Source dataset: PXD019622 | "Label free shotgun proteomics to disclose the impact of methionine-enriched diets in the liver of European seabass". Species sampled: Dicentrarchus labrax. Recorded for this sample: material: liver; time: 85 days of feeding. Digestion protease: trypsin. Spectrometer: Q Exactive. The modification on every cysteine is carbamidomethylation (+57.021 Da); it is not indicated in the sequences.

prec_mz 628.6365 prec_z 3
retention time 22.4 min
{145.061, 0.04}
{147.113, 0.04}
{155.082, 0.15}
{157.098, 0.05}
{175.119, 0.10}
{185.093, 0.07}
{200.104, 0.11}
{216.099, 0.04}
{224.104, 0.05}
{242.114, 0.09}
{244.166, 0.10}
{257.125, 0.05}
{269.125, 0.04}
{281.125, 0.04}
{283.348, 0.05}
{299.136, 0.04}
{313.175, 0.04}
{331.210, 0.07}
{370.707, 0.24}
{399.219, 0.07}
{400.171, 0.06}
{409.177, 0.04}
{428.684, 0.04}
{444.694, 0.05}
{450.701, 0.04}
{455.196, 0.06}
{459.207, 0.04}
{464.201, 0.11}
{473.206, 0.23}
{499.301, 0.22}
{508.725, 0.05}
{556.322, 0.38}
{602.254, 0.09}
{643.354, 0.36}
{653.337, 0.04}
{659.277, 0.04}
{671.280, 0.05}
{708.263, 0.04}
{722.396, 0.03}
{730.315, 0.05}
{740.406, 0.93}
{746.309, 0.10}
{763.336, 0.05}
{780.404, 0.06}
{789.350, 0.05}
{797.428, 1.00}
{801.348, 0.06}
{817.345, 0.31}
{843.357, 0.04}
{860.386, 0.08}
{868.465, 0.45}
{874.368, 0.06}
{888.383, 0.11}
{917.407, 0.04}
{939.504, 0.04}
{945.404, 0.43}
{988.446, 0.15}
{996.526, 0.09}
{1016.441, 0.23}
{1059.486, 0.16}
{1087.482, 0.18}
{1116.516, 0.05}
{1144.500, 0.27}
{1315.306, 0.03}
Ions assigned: y1 +R 175.119, y3 +GV 331.210, y5 +PA 499.301, y6 +G 556.322, y7 +S 643.354, y8 +P 740.406, y8(2+) 370.707, y9 +G 797.428, y9(2+) 399.219, y10 +A 868.465, y11 +A 939.504, y12 +G 996.526, b2 +SG 145.061, b5 +DRG 473.206, b6 +E 602.254, b8 +SG 746.309, b9 +A 817.345, b9(2+) 409.177, b10 +A 888.383, b10(2+) 444.694, b11 +G 945.404, b12 +A 1016.441, b12(2+) 508.725, b13 +A 1087.482, b14 +G 1144.500, y7-18(2+) 313.175, y8-18 722.396, y9-17 780.404, b7-18 671.280, b9-18(2+) 400.171, b11-18(2+) 464.201, a9 789.350, a10 860.386, a11 917.407, a12 988.446, a13 1059.486, int. GP 155.082, int. GV 157.098, int. PS 185.093, int. GAA 200.104, int. SGA 216.099, int. GPS-18 224.104, int. GPS 242.114, int. GAAG 257.125, int. GPSG 299.136
Sequence: SGDRGESGAAGAAGPSGPAGVR (confidence 0.99)
Elemental formula: C74H122N28O30 | Matched intensity: 89% | Cleavages seen: 15 of 21 | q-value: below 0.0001 | Observed mass: 1882.888 Da | Order taken from the database: S1-G2, D3-G5, S7-G8, P18-A19, G20-V21